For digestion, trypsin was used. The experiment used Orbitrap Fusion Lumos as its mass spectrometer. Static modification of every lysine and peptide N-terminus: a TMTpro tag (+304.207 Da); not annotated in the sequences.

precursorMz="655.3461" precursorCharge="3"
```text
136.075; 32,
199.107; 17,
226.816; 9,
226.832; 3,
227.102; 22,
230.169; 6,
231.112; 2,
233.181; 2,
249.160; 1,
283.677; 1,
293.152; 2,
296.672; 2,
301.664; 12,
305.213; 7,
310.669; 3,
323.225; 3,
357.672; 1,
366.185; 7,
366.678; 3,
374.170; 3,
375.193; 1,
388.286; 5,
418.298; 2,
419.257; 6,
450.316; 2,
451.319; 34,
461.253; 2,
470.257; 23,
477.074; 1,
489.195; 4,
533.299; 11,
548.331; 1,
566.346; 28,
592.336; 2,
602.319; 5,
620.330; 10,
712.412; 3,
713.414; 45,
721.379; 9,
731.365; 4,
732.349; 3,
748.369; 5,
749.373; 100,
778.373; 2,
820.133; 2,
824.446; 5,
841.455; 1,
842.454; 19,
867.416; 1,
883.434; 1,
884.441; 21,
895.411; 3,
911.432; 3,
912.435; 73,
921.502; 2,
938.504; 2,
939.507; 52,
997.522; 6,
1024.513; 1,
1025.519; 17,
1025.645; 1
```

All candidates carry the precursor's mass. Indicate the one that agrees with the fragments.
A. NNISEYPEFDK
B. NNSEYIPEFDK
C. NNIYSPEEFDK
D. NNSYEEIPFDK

NNSEYIPEFDK, choice B. b and y ions matched: 10 for A, 13 for B, 7 for C and 8 for D.

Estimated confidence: 99%
Fragment matches: y1 451.319, y2 566.346, y2^2 283.677, y3 713.414, y4 842.454, y5 939.507, y5^2 470.257, b1 419.257, b2 533.299, b3 620.330, b4 749.373, b5 912.435, b6 1025.519, y2-H2O 548.331, y4-H2O 824.446, y5-H2O 921.502, y5-H2O^2 461.253, b3-H2O 602.319, b4-H2O 731.365, b4-NH3 732.349, b5-NH3 895.411, a3 592.336, a4 721.379, a5 884.441, a6 997.522, int(PE-CO) 199.107, int(PE) 227.102, int(PEF) 374.170, int(PEFD) 489.195, Y immonium 136.075, intact tag 305.213